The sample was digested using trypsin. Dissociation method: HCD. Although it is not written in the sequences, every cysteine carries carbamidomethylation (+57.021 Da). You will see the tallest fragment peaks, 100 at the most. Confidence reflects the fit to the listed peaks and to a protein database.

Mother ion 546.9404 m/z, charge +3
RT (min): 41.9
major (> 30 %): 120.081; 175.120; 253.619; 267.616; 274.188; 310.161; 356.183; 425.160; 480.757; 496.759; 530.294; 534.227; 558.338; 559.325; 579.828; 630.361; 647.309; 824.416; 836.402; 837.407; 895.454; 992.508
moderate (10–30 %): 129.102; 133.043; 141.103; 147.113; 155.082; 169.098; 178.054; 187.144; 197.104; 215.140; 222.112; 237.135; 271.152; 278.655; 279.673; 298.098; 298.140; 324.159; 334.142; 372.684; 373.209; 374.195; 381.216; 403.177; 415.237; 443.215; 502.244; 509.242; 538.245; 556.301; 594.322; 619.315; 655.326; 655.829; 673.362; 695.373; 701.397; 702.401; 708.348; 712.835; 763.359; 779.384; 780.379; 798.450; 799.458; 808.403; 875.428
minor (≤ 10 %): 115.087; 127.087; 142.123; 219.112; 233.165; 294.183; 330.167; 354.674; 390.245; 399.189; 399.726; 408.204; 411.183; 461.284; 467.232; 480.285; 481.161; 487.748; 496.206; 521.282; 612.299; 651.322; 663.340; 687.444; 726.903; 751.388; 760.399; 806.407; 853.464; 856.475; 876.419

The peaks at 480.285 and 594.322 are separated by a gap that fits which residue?
The separation is 114.037, consistent with asparagine (N) at residue mass 114.043.

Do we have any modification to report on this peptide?
No, nothing to report.

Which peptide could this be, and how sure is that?
HVHCLPAETNVSFK
Estimated confidence: 0.99

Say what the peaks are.
992.51: y9
647.31: b5
267.62: b4²⁺
356.18: b3-H2O
534.23: b4
496.76: y9²⁺
895.45: y8
824.42: y7
120.08: imm. F
695.37: y6
381.22: y3
324.16: b5²⁺
129.10: y1-H2O
133.04: imm. C(cam)
147.11: y1
374.20: b3
594.32: y5
237.14: b2
298.14: int. PAE
372.68: b6²⁺
619.32: a5
806.41: y7-H2O
294.18: y2
751.39: y13²⁺
480.29: y4
487.75: y9-H2O²⁺
399.19: int. PAET
408.20: b7²⁺
612.30: int. PAETNV
411.18: int. HCL

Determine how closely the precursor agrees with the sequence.
Calculated m/z 546.9401 implies an error of +0.6 ppm.

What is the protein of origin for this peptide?
Methylcytosine dioxygenase TET1 (TET1, Q8NFU7), residues 762 to 775.